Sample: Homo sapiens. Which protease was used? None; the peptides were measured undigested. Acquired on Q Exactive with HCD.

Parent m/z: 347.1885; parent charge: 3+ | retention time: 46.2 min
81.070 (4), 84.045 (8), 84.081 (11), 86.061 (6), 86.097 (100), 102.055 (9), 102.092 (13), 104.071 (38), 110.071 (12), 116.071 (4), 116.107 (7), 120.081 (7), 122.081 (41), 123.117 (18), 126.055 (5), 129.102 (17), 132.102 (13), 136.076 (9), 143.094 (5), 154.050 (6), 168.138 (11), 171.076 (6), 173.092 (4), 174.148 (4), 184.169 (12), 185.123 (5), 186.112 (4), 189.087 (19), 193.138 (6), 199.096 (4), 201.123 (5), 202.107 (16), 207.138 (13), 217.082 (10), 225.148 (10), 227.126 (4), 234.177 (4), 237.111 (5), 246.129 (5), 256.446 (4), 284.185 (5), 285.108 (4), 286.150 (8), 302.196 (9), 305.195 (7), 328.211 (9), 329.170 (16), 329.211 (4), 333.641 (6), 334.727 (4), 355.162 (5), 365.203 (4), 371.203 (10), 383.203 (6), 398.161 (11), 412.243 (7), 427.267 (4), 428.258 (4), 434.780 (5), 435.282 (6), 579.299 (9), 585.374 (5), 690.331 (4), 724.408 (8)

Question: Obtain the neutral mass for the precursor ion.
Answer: In daltons, 1038.544, from (m/z − 1.00728) × 3.

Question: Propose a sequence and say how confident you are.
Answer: SEVDARHII, probability 0.95

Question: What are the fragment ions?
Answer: E-H2O immonium at 84.045 | L/I immonium at 86.097 | E immonium at 102.055 | H immonium at 110.071 | y1 at 132.102 | a2 at 189.087 | b2 at 217.082 | y5^2 at 305.195 | internal ARH at 365.203 | y7^2 at 412.243 | y6 at 724.408

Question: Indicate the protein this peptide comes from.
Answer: SWI/SNF-related matrix-associated actin-dependent regulator of chromatin subfamily A member 4 (SMARCA4, P51532), residues 699 to 707.